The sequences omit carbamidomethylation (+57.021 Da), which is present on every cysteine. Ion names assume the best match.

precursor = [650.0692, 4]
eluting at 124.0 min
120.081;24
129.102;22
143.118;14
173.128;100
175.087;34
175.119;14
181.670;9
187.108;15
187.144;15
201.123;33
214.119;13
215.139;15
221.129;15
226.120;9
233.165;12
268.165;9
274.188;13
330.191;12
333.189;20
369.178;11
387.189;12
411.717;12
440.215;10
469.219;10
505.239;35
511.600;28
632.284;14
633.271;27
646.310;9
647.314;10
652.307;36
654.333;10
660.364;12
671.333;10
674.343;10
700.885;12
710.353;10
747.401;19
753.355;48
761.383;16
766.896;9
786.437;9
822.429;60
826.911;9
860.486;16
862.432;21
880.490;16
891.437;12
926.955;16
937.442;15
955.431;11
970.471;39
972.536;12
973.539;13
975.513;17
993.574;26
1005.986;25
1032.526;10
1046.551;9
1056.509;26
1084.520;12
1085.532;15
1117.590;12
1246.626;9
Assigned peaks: y1 (175.119); y5 (660.364); y6 (747.401); y7 (860.486); y8 (975.513); y9 (1046.551); y10 (1117.590); y11 (1246.626); y14(2+) (826.911); y15(2+) (891.437); y16(2+) (926.955); y17(2+) (970.471); y17(3+) (647.314); y18(2+) (1005.986); y19(2+) (1056.509); b2 (201.123); b4 (387.189); b4-18 (369.178); a2 (173.128)
Match: SLADVTASAEYDKEAADLSDEKLR
How sure: 99%
Elemental formula: C109H177N29O44
Calculated mass: 2596.2504 Da
Precursor error: -1.0 ppm
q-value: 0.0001
Protein: Protein translocase subunit SecA 2 (secA2, P9WGP3)
Location: 61-84
Species: Mycobacterium tuberculosis
Observed mass: 2596.248 Da

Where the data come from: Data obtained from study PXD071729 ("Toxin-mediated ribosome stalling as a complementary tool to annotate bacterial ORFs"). The sample is from Mycobacterium tuberculosis H37Rv. Protease: trypsin. MS/MS acquired on Orbitrap Eclipse.